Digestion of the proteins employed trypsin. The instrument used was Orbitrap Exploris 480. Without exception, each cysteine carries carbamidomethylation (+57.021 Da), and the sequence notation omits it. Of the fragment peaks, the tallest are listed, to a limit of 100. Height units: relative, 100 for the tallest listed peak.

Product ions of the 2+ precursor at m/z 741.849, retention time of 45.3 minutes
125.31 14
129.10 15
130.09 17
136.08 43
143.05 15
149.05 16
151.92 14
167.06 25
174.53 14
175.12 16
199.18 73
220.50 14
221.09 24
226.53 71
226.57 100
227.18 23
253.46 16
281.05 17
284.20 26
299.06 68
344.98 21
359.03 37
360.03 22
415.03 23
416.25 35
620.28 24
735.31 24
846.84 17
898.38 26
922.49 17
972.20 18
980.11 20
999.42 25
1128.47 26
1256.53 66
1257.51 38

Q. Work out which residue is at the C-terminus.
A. Residue: arginine (R).

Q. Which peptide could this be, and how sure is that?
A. IIGAETYDGDAMAR (99%)

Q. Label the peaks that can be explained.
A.
199.18  a2
1256.53  y12
136.08  imm. Y
284.20  b3
1128.47  y10
898.38  y8
999.42  y9
620.28  y6
735.31  y7
227.18  b2
175.12  y1